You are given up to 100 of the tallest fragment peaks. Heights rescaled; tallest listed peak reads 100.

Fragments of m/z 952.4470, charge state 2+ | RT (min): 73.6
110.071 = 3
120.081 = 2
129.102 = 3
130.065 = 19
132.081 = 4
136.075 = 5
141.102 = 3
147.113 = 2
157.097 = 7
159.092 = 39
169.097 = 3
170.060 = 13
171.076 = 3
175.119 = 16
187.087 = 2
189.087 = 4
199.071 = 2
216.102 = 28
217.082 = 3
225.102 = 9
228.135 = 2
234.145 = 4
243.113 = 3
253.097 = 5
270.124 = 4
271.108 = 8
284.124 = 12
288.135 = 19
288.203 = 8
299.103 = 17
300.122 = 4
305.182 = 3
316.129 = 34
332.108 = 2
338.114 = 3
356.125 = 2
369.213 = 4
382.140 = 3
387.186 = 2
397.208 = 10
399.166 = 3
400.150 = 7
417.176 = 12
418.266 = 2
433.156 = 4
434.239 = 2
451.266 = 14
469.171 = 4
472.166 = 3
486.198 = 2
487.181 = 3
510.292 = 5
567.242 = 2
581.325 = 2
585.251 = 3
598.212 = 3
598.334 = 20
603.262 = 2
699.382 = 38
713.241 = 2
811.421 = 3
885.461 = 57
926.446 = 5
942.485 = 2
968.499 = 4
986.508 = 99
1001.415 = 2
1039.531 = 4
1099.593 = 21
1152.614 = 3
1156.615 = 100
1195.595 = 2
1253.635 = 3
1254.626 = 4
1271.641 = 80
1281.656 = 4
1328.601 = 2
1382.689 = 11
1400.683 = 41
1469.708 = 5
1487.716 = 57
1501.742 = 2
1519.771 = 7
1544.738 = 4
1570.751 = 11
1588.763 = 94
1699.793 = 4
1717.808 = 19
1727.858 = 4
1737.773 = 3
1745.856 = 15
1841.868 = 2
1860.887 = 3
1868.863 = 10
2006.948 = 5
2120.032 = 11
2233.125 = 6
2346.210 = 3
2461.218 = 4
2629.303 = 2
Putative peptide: WETSEDGLTWTFYLR
ID confidence: 99%
Intensity explained: 71%
Cleavages seen: 14 of 14
Precursor neutral mass: 1902.879 Da
Order taken from the database: none
Peak assignments:
m/z 1156.615: y9
m/z 986.508: y7
m/z 1588.763: y13
m/z 1271.641: y10
m/z 885.461: y6
m/z 1487.716: y12
m/z 1400.683: y11
m/z 159.092: Imm-W
m/z 699.382: y5
m/z 316.129: b2
m/z 1099.593: y8
m/z 598.334: y4
m/z 288.135: a2
m/z 1717.808: y14
m/z 175.119: y1
m/z 451.266: y3
m/z 417.176: b3
m/z 1570.751: y13-H2O
m/z 288.203: y2
m/z 1469.708: y12-H2O
m/z 136.075: Imm-Y
m/z 1699.793: y14-H2O
m/z 433.156: TSED internal
m/z 189.087: TS internal
m/z 1254.626: y10-NH3
m/z 968.499: y7-H2O
m/z 171.076: TS-H2O internal
m/z 1253.635: y10-H2O
m/z 399.166: b3-H2O
m/z 217.082: SE internal
m/z 434.239: y3-NH3
m/z 1001.415: b9-H2O
m/z 199.071: SE-H2O internal
m/z 120.081: Imm-F
m/z 486.198: b4-H2O
m/z 387.186: DGLT internal
m/z 332.108: SED internal
Probably mixed in: VGAPADLILFDPEHTELIDTEYLASK [z=3] - y1 147.113, b2 157.097, b3 228.135, y2 234.145, y3 305.182, y4 418.266, y5 581.325, y7 811.421, y8 926.446, y9 1039.531, y10 1152.614, y11 1281.656, y13 1519.771, y15 1745.856, y16 1860.887

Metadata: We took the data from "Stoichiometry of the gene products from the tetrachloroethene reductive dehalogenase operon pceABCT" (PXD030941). Sonication lysis, ultracentrifugation into soluble and membrane fractions, RapiGest, reduction/alkylation, Trypsin/LysC digestion, C18 stage tip; nanoLC C18 150 min gradient on Orbitrap Exploris 480, DDA top10 HCD. Proteolytic enzyme: trypsin. Measured on Orbitrap Exploris 480.